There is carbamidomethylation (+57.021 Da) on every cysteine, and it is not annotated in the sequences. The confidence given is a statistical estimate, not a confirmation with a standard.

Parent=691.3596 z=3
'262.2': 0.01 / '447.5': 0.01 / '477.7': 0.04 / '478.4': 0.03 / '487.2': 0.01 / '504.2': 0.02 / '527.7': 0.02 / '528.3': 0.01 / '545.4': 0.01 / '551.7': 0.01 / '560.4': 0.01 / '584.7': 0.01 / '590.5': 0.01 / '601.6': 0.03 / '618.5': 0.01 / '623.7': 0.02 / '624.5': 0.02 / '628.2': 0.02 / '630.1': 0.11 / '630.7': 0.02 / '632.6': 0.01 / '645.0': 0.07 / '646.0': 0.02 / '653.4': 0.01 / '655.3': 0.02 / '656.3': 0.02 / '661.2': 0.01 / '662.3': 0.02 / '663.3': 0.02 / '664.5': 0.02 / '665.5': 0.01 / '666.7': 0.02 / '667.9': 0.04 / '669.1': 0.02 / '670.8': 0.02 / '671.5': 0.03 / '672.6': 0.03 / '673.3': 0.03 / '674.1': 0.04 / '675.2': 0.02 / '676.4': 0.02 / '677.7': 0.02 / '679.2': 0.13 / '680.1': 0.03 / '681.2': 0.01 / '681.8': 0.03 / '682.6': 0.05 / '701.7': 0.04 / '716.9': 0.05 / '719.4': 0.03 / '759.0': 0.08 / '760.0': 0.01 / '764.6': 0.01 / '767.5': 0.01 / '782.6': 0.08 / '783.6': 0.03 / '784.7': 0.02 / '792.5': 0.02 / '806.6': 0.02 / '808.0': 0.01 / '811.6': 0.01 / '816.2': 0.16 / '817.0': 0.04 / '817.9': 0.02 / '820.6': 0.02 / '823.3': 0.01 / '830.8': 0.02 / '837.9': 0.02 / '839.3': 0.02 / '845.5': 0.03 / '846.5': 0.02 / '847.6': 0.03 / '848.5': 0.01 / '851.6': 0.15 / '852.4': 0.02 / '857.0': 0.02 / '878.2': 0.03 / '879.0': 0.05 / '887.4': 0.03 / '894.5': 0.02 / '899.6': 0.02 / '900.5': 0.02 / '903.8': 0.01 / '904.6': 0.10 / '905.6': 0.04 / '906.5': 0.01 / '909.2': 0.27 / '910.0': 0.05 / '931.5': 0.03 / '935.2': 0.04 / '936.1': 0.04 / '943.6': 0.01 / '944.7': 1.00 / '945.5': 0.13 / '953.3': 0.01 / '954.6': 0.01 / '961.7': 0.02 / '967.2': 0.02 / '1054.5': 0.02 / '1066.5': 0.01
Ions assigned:
  630.1 y17(3+)
  645.0 y11(2+)
  679.2 b13(2+)
  759.0 y13(2+)
  816.2 y14(2+)
  851.6 y15(2+)
  909.2 y16(2+)
  944.7 y17(2+)
Proposed sequence: ALADANDLSFPLEPLSKDR - 99%
PTMs: none; Calculated monoisotopic mass: 2071.0586 Da; Error: -0.8 ppm; Intensity explained: 46%

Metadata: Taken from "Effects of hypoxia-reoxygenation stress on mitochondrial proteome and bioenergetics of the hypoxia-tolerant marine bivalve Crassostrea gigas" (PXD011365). This one is from Magallana gigas. The sample: material: gill mitochondria; extract: phosphoprotein-enriched mitochondrial proteins. Peptides were generated by digestion with trypsin. Fragments were measured at unit resolution, so match them within 0.5 m/z.